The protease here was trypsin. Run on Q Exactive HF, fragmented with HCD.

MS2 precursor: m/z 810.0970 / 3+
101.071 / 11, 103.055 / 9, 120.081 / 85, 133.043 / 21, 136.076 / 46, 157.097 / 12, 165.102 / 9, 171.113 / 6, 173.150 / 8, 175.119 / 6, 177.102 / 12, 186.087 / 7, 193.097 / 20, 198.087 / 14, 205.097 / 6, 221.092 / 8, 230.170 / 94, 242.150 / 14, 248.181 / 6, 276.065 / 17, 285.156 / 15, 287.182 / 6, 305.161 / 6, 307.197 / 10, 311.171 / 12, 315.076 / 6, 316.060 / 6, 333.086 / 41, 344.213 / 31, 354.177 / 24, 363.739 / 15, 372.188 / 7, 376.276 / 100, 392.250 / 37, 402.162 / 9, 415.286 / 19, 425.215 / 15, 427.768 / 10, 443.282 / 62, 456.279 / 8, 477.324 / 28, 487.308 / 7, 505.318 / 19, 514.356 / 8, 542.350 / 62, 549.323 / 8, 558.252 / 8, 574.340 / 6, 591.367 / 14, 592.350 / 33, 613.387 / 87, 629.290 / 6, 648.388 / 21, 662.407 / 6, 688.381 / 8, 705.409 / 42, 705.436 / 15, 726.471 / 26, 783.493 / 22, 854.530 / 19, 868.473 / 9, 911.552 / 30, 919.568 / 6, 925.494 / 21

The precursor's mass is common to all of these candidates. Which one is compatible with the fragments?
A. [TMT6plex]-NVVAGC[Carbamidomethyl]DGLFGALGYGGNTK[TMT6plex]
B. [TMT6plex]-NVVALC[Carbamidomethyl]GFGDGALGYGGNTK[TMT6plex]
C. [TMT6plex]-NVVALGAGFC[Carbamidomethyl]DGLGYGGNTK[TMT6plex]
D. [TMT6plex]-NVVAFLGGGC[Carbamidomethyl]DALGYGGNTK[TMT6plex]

[TMT6plex]-NVVALGAGFC[Carbamidomethyl]DGLGYGGNTK[TMT6plex], listed as C. In terms of matched b and y ions, the counts are 11 for A, 12 for B, 15 for C and 11 for D.

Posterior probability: 99%
Annotation: {"120.081": "immonium F", "133.043": "immonium C(cam)", "136.076": "immonium Y", "171.113": "internal VA", "177.102": "internal GF-CO", "186.087": "internal GAG", "193.097": "internal GY-CO", "205.097": "internal GF", "221.092": "internal GY", "230.170": "cleaved tag", "242.150": "internal ALG", "276.065": "internal C[Carbamidomethyl]D", "287.182": "y3-H2O++", "333.086": "internal C[Carbamidomethyl]DG", "344.213": "b1", "376.276": "y1", "415.286": "a2", "443.282": "b2", "477.324": "y2", "514.356": "a3", "542.350": "b3", "574.340": "y3-NH3", "591.367": "y3", "613.387": "b4", "648.388": "y4", "688.381": "y5-NH3", "705.409": "y5", "726.471": "b5", "783.493": "b6", "854.530": "b7", "868.473": "y6", "911.552": "b8", "925.494": "y7"}